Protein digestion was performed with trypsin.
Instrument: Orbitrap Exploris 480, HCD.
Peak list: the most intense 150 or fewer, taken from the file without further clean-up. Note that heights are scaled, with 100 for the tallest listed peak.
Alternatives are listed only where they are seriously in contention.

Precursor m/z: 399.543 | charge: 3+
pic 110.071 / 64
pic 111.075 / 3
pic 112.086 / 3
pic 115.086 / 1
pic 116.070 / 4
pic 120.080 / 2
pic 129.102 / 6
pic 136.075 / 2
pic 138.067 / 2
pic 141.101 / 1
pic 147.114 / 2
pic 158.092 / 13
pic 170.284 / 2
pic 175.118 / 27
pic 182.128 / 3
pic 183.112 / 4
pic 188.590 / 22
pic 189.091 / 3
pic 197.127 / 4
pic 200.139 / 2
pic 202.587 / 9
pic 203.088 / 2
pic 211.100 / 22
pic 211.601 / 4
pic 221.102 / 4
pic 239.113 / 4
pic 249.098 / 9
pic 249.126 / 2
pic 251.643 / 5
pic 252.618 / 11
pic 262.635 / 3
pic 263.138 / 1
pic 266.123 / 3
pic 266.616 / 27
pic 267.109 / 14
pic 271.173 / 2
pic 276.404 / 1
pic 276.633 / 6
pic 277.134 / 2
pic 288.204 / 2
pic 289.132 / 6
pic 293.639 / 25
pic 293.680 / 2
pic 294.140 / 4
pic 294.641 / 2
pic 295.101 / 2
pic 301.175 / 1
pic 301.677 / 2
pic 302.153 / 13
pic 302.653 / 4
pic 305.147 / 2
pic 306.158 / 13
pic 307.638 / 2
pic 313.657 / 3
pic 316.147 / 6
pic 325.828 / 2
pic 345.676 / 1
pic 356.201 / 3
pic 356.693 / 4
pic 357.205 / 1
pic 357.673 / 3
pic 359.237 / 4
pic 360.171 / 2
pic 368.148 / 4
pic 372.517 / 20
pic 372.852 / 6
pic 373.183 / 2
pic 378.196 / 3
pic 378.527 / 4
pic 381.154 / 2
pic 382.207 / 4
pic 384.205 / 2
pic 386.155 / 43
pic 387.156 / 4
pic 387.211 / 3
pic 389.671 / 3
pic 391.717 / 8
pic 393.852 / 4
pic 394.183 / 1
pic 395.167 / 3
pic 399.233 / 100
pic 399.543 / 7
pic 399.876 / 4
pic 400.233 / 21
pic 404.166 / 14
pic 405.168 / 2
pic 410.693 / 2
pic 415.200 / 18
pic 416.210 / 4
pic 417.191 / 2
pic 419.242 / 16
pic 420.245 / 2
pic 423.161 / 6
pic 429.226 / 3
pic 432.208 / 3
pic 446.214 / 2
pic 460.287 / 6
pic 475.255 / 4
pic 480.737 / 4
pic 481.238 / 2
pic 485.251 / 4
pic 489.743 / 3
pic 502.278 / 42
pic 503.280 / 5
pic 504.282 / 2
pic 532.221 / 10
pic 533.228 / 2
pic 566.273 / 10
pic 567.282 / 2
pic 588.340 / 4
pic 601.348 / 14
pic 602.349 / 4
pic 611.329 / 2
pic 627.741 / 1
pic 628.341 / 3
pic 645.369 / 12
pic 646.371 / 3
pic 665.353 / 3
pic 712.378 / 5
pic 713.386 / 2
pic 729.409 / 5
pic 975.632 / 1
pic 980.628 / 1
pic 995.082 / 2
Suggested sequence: M[Oxidation]S[Dehydrated]VVHGQTAIR - strong
Modified residues: oxidation on M1 and dehydration on S2
Chemical formula: C50H85N17O15S
Share of listed intensity explained: 22%
Bond coverage: 7 of 10
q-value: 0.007
Order not shown by the fragments: M1-V4
Peak assignments:
175.118  y1 +R
288.204  y2 +I
359.237  y3 +A
460.287  y4 +T
588.340  y5 +Q
645.369  y6 +G
391.717  y7(2+) +H
415.200  b4
276.633  b5(2+) +H
305.147  b6(2+) +G
158.092  y1-17
271.173  y2-17
628.341  y6-17
360.171  b7-18(2+)
410.693  b8-18(2+)
446.214  b9-18(2+)
399.543  precursor(3+)
110.071  immonium H
112.086  immonium R-17
111.075  immonium H 13C
277.134  b5(2+) 13C
399.876  precursor(3+) 13C
646.371  y6 13C